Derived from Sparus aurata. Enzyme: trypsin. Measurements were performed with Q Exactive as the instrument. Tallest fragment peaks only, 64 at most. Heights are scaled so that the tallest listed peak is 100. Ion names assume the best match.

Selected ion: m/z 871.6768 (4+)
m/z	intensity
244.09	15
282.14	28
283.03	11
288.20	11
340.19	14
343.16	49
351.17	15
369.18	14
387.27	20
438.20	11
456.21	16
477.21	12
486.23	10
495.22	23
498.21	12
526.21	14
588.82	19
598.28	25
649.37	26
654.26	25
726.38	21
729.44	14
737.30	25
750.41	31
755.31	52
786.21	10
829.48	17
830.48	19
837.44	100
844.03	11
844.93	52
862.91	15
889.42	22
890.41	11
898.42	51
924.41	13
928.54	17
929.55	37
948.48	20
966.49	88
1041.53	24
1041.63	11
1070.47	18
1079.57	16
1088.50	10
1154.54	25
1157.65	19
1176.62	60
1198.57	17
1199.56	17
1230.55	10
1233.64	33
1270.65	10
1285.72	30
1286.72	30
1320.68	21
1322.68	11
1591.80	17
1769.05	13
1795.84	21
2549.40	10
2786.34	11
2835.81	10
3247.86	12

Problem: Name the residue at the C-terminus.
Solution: Arginine, i.e. R.

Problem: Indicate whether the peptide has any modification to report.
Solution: No, none to report.

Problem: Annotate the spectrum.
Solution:
288.20: y2 +IR
387.27: y3 +V
649.37: y5 +FD
750.41: y6 +T
837.44: y7 +S
966.49: y8 +E
1079.57: y9 +I
1176.62: y10 +P
588.82: y10++
1233.64: y11 +G
1320.68: y12 +S
1591.80: y15 +PSS
844.93: y16++ +P
526.21: b4
654.26: b6 +GA
755.31: b7 +T
1070.47: b10 +PAF
1198.57: b11 +K
862.91: b17++
1795.84: b18 +A
898.42: b18++
1154.54: b24++
948.48: y8-H2O
737.30: b7-H2O
889.42: b18-H2O++
498.21: a4
282.14: int PPS
340.19: int PIE
369.18: int PPSS
456.21: int PPSSS
1199.56: b11 13C

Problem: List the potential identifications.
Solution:
1. MEQHGATPAFKPPSSSAAPPSSSGPIESTFDVIR (confidence 99%)
Probable second peptide in the scan: VDQIQDIVTGNPTVIK, 2+, precursor 870.48. Ions: b3 343.16, y8 829.48, y9 928.54, y10 1041.63